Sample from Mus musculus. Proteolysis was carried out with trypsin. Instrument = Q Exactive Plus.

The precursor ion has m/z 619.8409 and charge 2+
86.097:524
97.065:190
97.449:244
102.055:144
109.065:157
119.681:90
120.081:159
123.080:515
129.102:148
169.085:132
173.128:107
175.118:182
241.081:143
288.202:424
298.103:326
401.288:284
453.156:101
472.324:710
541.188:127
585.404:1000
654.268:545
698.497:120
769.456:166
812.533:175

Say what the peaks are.
175.12 -> y1 +R | 288.20 -> y2 +L | 401.29 -> y3 +I | 472.32 -> y4 +A | 585.40 -> y5 +L | 698.50 -> y6 +L | 812.53 -> y7 +N | 298.10 -> b3 +(pyro)-QGE | 541.19 -> b5 +EN | 654.27 -> b6 +L | 86.10 -> L/I immonium | 102.06 -> E immonium

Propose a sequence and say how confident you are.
{"(pyro)-QGEENLLAILR": 0.99}

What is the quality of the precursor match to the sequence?
The error is +0.5 ppm relative to the theoretical m/z of 619.8406.

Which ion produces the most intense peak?
mz=585.404; ion=y5; description=the last 5 residues (LAILR), charge 1+

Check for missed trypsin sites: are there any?
Zero.

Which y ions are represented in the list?
y1, y2, y3, y4, y5, y6 and y7.